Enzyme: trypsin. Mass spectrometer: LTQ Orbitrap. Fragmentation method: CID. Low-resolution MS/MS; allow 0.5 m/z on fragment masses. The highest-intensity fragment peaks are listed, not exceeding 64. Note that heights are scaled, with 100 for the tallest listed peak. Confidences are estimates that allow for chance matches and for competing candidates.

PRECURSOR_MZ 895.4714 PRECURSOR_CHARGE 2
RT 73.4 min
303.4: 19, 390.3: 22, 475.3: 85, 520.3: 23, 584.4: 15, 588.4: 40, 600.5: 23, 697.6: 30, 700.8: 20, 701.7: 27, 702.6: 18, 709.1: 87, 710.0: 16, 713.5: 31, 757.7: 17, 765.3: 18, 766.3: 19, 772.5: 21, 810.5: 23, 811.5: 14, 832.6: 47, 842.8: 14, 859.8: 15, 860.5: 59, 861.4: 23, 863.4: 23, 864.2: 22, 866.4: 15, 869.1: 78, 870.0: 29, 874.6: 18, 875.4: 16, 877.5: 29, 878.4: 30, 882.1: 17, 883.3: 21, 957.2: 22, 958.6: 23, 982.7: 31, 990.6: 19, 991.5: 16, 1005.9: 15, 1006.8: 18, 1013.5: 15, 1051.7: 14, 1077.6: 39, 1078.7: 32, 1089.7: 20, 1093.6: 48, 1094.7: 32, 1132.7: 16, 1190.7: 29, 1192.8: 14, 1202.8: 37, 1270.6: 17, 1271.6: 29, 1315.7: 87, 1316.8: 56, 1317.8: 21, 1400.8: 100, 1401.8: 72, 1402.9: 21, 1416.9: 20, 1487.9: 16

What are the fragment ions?
| m/z | ion |
|---|---|
| 303.4 | y2 +QR |
| 475.3 | y4 +GD |
| 588.4 | y5 +I |
| 832.6 | y7 +ML |
| 990.6 | y9 +SA |
| 1077.6 | y10 +S |
| 1190.7 | y11 +I |
| 1400.8 | y13 +PI |
| 757.7 | y14^2 +L |
| 390.3 | b3 +M(+15.99)EL |
| 600.5 | b5 +PI |
| 713.5 | b6 +I |
| 958.6 | b9 +SSA |
| 1089.7 | b10 +M |
| 1202.8 | b11 +L |
| 1315.7 | b12 +I |
| 1487.9 | b14 +GD |
| 772.5 | a7 |
| 1078.7 | y10+i |
| 1316.8 | b12+i |
| 1401.8 | y13+i |

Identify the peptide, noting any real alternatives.
M(+15.99)ELPIISSAMLIGDQR
Estimated confidence: probable

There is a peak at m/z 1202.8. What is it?
At m/z 1202.8 the ion is b11, which denotes the first 11 residues (MELPIISSAML), charge 1+.

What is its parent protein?
Long-chain-fatty-acid--CoA ligase ACSBG1 (Acsbg1, Q99PU5), residues 586 to 601.